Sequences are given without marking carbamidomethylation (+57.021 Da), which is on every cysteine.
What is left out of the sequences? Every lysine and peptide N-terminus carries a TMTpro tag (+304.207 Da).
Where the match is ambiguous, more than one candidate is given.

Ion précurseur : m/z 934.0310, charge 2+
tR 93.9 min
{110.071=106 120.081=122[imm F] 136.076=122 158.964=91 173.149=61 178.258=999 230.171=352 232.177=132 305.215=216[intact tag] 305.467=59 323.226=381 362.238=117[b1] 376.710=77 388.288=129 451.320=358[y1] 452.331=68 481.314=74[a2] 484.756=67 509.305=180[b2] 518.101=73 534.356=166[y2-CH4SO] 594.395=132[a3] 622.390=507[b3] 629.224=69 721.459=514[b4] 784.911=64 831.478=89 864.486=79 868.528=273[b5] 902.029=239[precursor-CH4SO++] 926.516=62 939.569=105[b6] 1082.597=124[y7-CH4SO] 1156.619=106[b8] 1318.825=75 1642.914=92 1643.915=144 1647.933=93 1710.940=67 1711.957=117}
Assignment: GFLVFAGCLM(ox)K
P(correct): 0.99
Molecular formula: C74[13C]14H141N15[15N]4O20S2
Monoisotopic mass: 1866.0393 Da
Explained intensity: 47%
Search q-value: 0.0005
Taxon: Mus musculus
Neutral mass: 1866.047 Da
Order taken from the database: G7-C8, L9-M10

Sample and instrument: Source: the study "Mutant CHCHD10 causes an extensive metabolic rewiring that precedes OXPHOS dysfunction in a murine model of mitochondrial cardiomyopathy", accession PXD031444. Sample from Mus musculus. Conditions of this sample: material: heart. Digested with trypsin. Fragment spectra were generated by HCD and measured on Orbitrap Fusion Lumos.